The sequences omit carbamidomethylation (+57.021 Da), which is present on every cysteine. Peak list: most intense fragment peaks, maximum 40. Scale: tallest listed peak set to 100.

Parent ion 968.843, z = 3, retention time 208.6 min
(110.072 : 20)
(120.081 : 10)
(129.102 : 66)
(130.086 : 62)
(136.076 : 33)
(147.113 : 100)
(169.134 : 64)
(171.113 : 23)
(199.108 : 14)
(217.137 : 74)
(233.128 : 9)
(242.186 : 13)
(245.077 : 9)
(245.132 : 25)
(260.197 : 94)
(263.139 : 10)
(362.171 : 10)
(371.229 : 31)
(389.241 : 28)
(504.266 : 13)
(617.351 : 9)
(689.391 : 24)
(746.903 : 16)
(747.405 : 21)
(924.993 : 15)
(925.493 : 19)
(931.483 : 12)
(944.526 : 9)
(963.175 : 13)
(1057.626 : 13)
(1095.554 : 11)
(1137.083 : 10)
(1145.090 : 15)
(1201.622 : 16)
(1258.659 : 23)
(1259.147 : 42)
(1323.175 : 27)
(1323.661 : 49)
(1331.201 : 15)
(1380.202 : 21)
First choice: IMGTSPLQIDRAEDRSIFSAVLDELK (90%)
Monoisotopic mass: 2903.5063 Da
Intensity explained: 64%
Cleavages seen: 9 of 25
Protein match: Carbamoyl-phosphate synthase [ammonia], mitochondrial (CPS1, P31327)
Position in protein: 1075-1100
Annotated peaks: y1 (147.113) | y2 (260.197) | y3 (389.241) | y4 (504.266) | y5 (617.351) | y12^2 (689.391) | y13^2 (746.903) | y16^2 (924.993) | b2 (245.132) | b24^2 (1323.175) | y1-18 (129.102) | y1-17 (130.086) | y2-18 (242.186) | y3-18 (371.229) | a2 (217.137) | precursor-17^3 (963.175) | AV internal (171.113) | ED internal (245.077) | imm. F (120.081) | y13^2 13C (747.405) | y16^2 13C (925.493)

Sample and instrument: This sample is of Homo sapiens origin. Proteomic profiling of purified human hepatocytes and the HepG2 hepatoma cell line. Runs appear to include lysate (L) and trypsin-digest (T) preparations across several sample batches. The enzyme used for digestion was trypsin. MS2 fragmentation method: HCD.